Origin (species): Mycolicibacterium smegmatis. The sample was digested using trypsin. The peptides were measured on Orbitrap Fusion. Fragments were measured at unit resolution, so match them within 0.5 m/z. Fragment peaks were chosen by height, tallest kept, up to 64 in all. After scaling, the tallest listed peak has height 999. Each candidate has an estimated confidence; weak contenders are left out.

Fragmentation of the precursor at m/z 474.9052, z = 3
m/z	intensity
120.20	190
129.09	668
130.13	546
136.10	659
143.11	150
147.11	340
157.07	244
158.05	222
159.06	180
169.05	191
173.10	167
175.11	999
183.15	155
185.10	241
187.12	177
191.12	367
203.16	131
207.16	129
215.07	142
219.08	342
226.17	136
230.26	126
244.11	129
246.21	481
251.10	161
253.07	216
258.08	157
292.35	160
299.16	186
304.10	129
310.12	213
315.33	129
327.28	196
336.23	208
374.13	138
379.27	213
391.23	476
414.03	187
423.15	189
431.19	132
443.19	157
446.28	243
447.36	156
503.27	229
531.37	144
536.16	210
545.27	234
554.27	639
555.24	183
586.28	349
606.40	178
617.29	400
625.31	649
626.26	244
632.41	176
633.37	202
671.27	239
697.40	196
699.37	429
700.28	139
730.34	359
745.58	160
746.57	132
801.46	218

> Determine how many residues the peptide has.
Residues: 12.

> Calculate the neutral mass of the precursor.
Taking the proton mass 1.00728 off the m/z and then multiplying by 3 gives 1421.694 Da.

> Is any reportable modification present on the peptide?
None.

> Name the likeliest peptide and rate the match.
YLHDGIVAYSER
Conf.: confident

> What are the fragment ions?
175.11 [y1], 304.10 [y2], 391.23 [y3], 554.27 [y4], 625.31 [y5], 586.28 [b5], 699.37 [b6], 374.13 [y3-17], 136.10 [immonium Y], 555.24 [y4 13C], 626.26 [y5 13C], 700.28 [b6 13C]

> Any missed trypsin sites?
No.

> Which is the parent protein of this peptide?
Aminotransferase class III (MSMEI_0766, I7G2D5), residues 97 to 108.

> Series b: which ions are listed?
b5 and b6.

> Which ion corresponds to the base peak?
Ion y1 is the peak at m/z 175.11: the last residue (R), charge 1+.